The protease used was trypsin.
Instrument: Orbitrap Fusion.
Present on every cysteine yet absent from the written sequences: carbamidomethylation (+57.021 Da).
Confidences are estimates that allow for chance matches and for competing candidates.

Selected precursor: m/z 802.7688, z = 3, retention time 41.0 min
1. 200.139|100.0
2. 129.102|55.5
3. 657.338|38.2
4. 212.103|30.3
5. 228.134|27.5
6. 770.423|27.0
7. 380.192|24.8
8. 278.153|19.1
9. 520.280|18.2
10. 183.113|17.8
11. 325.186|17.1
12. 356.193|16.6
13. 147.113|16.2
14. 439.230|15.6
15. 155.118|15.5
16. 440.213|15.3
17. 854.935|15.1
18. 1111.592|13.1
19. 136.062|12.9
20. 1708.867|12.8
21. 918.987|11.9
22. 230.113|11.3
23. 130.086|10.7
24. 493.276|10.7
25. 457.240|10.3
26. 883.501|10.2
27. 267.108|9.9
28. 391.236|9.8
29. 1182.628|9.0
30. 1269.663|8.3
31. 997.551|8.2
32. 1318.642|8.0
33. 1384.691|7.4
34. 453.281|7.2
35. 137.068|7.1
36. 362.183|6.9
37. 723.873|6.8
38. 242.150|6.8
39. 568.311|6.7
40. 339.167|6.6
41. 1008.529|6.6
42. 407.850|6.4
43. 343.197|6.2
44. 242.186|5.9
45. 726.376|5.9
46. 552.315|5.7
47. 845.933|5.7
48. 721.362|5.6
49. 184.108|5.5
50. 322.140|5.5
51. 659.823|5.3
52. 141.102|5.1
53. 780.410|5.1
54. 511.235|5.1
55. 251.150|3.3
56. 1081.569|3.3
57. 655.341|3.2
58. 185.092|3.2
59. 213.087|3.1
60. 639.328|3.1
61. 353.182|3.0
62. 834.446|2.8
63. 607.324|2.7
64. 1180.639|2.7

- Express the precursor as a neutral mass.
  In daltons, 2405.285, from (m/z − 1.00728) × 3.

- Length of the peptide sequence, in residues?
  It contains 21 residues.

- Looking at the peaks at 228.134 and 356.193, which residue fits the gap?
  The peaks are 128.059 apart, matching glutamine (Q) with residue mass 128.059.

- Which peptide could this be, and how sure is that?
  1. NLQTIKPNLDSANNLLHEIMK: secure

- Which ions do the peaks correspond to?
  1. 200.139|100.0 a2
2. 129.102|55.5 y1-H2O
3. 657.338|38.2 y5
4. 212.103|30.3 int(PN)
5. 228.134|27.5 b2
6. 770.423|27.0 y6
7. 380.192|24.8 int(LHE)
8. 278.153|19.1 y2
9. 520.280|18.2 y4
10. 183.113|17.8 none
11. 325.186|17.1 int(PNL)
12. 356.193|16.6 b3
13. 147.113|16.2 y1
14. 439.230|15.6 b4-H2O
15. 155.118|15.5 none
16. 440.213|15.3 b4-NH3
17. 854.935|15.1 y15++
18. 1111.592|13.1 y9
19. 136.062|12.9 none
20. 1708.867|12.8 y15
21. 918.987|11.9 y16++
22. 230.113|11.3 int(QT)
23. 130.086|10.7 y1-NH3
24. 493.276|10.7 int(LLHE)
25. 457.240|10.3 b4
26. 883.501|10.2 y7
27. 267.108|9.9 int(HE)
28. 391.236|9.8 y3
29. 1182.628|9.0 y10
30. 1269.663|8.3 y11
31. 997.551|8.2 y8
32. 1318.642|8.0 none
33. 1384.691|7.4 y12
34. 453.281|7.2 int(IKPN)
35. 137.068|7.1 none
36. 362.183|6.9 int(LHE-H2O)
37. 723.873|6.8 none
38. 242.150|6.8 int(LQ)
39. 568.311|6.7 none
40. 339.167|6.6 b3-NH3
41. 1008.529|6.6 b18++
42. 407.850|6.4 none
43. 343.197|6.2 int(LQT)
44. 242.186|5.9 int(IK)
45. 726.376|5.9 none
46. 552.315|5.7 b5-H2O
47. 845.933|5.7 y15-H2O++
48. 721.362|5.6 none
49. 184.108|5.5 int(PN-CO)
50. 322.140|5.5 none
51. 659.823|5.3 none
52. 141.102|5.1 none
53. 780.410|5.1 none
54. 511.235|5.1 int(HEIM)
55. 251.150|3.3 int(LH)
56. 1081.569|3.3 y19-NH3++
57. 655.341|3.2 none
58. 185.092|3.2 none
59. 213.087|3.1 none
60. 639.328|3.1 y5-H2O
61. 353.182|3.0 none
62. 834.446|2.8 none
63. 607.324|2.7 none
64. 1180.639|2.7 none

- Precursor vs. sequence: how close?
  The deviation from the calculated m/z of 802.7652 is +4.5 ppm.

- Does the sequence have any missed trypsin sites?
  None were missed.

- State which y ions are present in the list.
  y1, y2, y3, y4, y5, y6, y7, y8, y9, y10, y11, y12, y15 and y16.